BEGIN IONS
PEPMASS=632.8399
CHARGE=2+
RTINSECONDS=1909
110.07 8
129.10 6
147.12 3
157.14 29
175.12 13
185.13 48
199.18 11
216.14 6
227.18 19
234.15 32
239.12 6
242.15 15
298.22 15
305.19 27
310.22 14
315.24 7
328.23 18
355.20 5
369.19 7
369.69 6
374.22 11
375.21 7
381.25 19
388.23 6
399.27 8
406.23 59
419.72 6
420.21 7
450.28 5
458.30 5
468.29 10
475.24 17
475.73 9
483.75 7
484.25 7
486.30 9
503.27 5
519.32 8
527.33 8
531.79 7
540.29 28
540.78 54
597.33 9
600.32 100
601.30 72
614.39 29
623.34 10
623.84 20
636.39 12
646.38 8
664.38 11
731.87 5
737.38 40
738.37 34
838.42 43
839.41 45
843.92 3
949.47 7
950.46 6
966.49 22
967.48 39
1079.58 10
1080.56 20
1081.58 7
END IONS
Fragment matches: imm H 110.07; a2 157.14; y1 175.12; b2 185.13; internal LL-CO 199.18; internal LL 227.18; internal TH 239.12; b3 298.22; y6 2+ 369.19; y3 374.22; y7 2+ 419.72; y8-H2O 2+ 475.24; y8-NH3 2+ 475.73; y8 2+ 484.25; y4 503.27; y9-H2O 2+ 531.79; y9 2+ 540.78; y10 2+ 597.33; y5 600.32; precursor-H2O 2+ 623.84; y6 737.38; y7 838.42; y8-H2O 949.47; y8-NH3 950.46; y8 967.48; y9 1080.56
Assignment: ALLQ(+0.98)THPEAQR [about even] or ALLQTHPEAQ(+0.98)R [about even]
These differ only in where the modification sits.
Protein: FLYWCH family member 2 (FLYWCH2, Q96CP2)
Protein positions: 79-89

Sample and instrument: The analysed material came from Homo sapiens. Enzyme: trypsin. The data were collected using HCD fragmentation.